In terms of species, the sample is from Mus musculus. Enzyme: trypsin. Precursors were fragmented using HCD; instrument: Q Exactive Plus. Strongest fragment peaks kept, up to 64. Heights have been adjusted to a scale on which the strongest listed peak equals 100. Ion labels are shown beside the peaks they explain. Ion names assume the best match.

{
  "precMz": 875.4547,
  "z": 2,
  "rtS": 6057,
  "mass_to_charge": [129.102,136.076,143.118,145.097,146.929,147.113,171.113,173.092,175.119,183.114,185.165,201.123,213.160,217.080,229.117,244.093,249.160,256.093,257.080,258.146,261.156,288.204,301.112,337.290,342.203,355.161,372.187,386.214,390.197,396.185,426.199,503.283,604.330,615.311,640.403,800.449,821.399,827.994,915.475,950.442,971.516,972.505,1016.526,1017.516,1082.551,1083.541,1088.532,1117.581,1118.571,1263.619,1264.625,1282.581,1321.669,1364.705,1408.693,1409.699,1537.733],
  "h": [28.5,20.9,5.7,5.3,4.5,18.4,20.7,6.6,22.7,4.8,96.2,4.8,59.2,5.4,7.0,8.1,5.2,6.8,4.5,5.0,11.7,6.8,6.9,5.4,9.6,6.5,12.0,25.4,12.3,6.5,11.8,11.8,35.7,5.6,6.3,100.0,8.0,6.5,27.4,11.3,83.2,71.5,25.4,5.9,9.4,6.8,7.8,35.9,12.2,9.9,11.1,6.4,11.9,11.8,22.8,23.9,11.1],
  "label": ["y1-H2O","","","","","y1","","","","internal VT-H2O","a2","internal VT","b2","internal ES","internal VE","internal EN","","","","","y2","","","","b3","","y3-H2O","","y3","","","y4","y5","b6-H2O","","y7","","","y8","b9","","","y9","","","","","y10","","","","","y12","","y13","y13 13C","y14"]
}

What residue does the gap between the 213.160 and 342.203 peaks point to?
The spacing comes out at 129.043. That corresponds to glutamate (E), residue mass 129.043.

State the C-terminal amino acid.
K, that is, lysine.

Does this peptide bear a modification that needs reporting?
None.

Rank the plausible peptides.
LVESGFTTDPVTIENK (0.90)

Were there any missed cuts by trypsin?
None.

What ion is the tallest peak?
m/z 800.449, ion y7, the last 7 residues (PVTIENK), charge 1+.

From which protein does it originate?
Immunoglobulin heavy constant mu (Ighm, P01872), residues 155 to 170.

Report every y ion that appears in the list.
y1, y2, y3, y4, y5, y7, y8, y9, y10, y12, y13 and y14.